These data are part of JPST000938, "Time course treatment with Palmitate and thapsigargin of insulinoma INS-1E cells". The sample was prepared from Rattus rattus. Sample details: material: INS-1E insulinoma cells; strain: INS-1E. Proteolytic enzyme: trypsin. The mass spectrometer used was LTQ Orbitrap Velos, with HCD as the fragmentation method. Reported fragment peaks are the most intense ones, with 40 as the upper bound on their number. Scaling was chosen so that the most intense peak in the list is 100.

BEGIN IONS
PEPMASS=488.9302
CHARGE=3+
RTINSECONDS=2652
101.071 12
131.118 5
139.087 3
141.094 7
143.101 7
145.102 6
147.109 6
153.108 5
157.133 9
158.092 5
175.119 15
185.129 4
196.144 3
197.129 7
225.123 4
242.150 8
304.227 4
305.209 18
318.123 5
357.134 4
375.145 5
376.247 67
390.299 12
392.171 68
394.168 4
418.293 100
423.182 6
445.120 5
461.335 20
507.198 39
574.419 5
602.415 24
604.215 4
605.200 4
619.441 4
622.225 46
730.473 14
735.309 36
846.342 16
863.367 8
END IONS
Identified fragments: 175.119 y1; 392.171 y3; 507.198 y4; 622.225 y5; 735.309 y6; 863.367 y7; 418.293 b1; 602.415 b3; 730.473 b4; 158.092 y1-NH3; 318.123 y2-NH3; 375.145 y3-NH3; 604.215 y5-H2O; 605.200 y5-NH3; 846.342 y7-NH3; 423.182 y7-H2O++; 390.299 a1; 461.335 a2; 574.419 a3; 157.133 internal AL-CO; 185.129 internal AL; 242.150 internal LQ; 101.071 immonium Q; 305.209 whole tag
Candidate: [iTRAQ8plex]-IALQLDDGC[Carbamidomethyl]R
Estimated probability: 99%
Runners-up: none
Modifications: an iTRAQ 8-plex tag on the N-terminus and carbamidomethylation on C9; Precursor mass error: -1.5 ppm; From protein: Tether containing UBX domain for GLUT4 (Aspscr1, A6HLH6); Position in protein: 94-103; Precursor neutral mass: 1463.769 Da; Order not shown by the fragments: A2-L3, G8-C9